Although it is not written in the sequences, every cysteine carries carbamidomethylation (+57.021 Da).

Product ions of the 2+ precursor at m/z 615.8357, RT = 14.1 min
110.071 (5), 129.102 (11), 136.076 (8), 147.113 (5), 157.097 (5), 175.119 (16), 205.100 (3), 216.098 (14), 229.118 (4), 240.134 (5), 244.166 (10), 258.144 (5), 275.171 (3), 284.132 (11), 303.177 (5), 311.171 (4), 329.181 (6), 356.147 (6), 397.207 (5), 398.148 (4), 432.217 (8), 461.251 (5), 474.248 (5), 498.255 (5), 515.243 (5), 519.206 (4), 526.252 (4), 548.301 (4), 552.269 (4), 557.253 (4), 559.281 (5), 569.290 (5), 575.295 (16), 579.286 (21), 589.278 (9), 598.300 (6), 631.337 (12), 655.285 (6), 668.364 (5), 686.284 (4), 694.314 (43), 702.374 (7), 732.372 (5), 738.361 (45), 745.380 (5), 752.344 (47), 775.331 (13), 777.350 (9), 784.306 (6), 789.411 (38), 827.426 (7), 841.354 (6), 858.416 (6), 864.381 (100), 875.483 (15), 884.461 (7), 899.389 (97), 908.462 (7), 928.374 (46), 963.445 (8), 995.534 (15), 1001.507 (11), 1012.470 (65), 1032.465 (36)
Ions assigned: y1 147.113, y2 275.171, y5 631.337, y6 702.374, y7 789.411, b3 258.144, b4 329.181, y1-H2O 129.102, b3-H2O 240.134, b4-H2O 311.171
Sequences that fit:
- IGSAISADQIQK (90%)
PTMs: none; Chemical formula: C52H91N15O19; Calculated mass: 1229.6616 Da; Mass error: -3.8 ppm; Backbone bonds with an ion: 7 of 11; From protein: 4-hydroxyphenylpyruvate dioxygenase (PPAR00522_LOCUS5998, A0A7S0UWB0); Measured neutral mass: 1229.657 Da; Order not shown by the fragments: I1-S3, D8-I10

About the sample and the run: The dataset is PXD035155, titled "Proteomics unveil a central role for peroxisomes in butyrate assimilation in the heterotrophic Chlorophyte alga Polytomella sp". In terms of species, the sample is from Polytomella sp. SAG 198.80. Recorded for this sample: strain: SAG 198.80; material: cells; medium: HAP medium with acetate (1 gC/L); time: exponential growth phase. Peptides were produced with trypsin as the protease. Spectra from Q Exactive HF.